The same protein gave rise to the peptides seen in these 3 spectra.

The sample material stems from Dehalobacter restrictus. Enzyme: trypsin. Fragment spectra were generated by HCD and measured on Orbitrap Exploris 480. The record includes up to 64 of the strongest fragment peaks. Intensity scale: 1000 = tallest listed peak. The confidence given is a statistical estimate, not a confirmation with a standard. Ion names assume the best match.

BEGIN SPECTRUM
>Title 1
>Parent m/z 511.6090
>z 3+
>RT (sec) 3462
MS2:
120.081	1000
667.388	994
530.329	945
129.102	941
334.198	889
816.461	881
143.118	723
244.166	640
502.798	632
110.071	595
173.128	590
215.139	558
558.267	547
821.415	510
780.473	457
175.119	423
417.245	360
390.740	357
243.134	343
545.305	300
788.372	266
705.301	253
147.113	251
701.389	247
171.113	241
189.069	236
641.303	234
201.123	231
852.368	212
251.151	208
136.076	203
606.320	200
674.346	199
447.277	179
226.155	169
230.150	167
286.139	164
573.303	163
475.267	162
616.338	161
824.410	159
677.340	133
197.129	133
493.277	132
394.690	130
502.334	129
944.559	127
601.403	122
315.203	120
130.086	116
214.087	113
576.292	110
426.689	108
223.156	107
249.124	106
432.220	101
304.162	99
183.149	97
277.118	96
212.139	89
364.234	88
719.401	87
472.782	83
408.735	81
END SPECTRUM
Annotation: 147.113 = y1, 244.166 = y2, 315.203 = y3, 606.320 = y6, 816.461 = y8, 408.735 = y8++, 944.559 = y9, 472.782 = y9++, 616.338 = y12++, 701.389 = y14++, 189.069 = b2, 129.102 = y1-H2O, 130.086 = y1-NH3, 226.155 = y2-H2O, 286.139 = int GID, 573.303 = int PLSGFA, 120.081 = imm. F
Peptide: MGIDATKPLSGFAPK
Match confidence: secure, 99%
Likely co-fragmented peptide: ELLHLLER (2+, m/z 511.80): 175.119 = y1, 243.134 = b2, 304.162 = y2, 417.245 = y3, 493.277 = b4, 530.329 = y4, 667.388 = y5, 780.473 = y6

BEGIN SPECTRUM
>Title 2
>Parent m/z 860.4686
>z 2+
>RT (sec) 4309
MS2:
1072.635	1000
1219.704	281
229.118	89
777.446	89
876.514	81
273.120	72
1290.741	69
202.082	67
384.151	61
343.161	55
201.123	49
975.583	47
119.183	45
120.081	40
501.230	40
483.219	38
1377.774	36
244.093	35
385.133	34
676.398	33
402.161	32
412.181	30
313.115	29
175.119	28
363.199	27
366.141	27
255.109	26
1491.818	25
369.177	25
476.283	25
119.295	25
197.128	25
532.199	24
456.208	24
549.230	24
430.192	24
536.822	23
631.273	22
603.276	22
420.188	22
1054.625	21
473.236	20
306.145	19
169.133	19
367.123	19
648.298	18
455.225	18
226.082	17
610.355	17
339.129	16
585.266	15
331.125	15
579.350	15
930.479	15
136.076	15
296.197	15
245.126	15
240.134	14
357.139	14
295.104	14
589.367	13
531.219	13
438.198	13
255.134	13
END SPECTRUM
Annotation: 175.119 = y1, 363.199 = y3, 476.283 = y4, 589.367 = y5, 676.398 = y6, 777.446 = y7, 876.514 = y8, 975.583 = y9, 1072.635 = y10, 536.822 = y10++, 1219.704 = y11, 610.355 = y11++, 1290.741 = y12, 1377.774 = y13, 1491.818 = y14, 229.118 = b2, 343.161 = b3, 430.192 = b4, 501.230 = b5, 648.298 = b6, 1054.625 = y10-H2O, 412.181 = b4-H2O, 483.219 = b5-H2O, 631.273 = b6-NH3, 201.123 = a2, 473.236 = a5, 169.133 = int PV-CO, 197.128 = int PV, 202.082 = int NS, 226.082 = int EN-H2O, 244.093 = int EN, 245.126 = int FP, 255.109 = int NSA-H2O, 273.120 = int NSA, 296.197 = int PVV, 306.145 = int SAF, 313.115 = int ENS-H2O, 331.125 = int ENS, 402.161 = int ENSA, 420.188 = int NSAF, 120.081 = imm. F
Peptide: VENSAFPVVTSILSTR
Match confidence: secure, 99%

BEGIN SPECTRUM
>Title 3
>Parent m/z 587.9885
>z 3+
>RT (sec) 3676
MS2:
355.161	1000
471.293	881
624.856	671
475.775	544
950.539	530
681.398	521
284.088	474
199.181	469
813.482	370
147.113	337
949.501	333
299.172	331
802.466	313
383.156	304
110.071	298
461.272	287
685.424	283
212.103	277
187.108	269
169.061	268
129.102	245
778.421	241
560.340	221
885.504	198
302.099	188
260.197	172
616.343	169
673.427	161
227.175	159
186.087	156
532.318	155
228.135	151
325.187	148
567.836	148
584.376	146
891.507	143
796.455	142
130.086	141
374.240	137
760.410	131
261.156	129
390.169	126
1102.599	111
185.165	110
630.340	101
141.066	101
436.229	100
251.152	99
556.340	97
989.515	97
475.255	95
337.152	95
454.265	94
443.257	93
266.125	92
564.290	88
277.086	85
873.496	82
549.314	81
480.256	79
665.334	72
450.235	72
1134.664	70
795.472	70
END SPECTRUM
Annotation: 147.113 = y1, 260.197 = y2, 374.240 = y3, 471.293 = y4, 584.376 = y5, 685.424 = y6, 813.482 = y7, 950.539 = y8, 475.775 = y8++, 532.318 = y9++, 1134.664 = y10, 567.836 = y10++, 624.856 = y11++, 681.398 = y12++, 302.099 = b3, 129.102 = y1-H2O, 130.086 = y1-NH3, 454.265 = y4-NH3, 795.472 = y7-H2O, 796.455 = y7-NH3, 616.343 = y11-NH3++, 169.061 = b2-H2O, 284.088 = b3-H2O, 383.156 = b4-H2O, 186.087 = int NA, 212.103 = int PN, 228.135 = int LN, 251.152 = int LH, 266.125 = int HQ, 299.172 = int LNA, 325.187 = int LPN, 436.229 = int NALH, 480.256 = int LHQT, 110.071 = imm. H
Peptide: EGDVLNALHQTLPNIK
Match confidence: secure, 99%
Likely co-fragmented peptide: LLM(ox)ELVSLNK (2+, m/z 588.34): 227.175 = b2, 261.156 = y2, 461.272 = y4, 560.340 = y5, 673.427 = y6, 802.466 = y7, 949.501 = y8

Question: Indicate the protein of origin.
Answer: UbiD family decarboxylase (GQ588_10250, A0A857DJ56).

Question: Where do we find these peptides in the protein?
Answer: VENSAFPVVTSILSTR (52-67), EGDVLNALHQTLPNIK (309-324), MGIDATKPLSGFAPK (422-436).

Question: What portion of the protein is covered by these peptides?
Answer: Covered: 47 of 455 residues = 10%.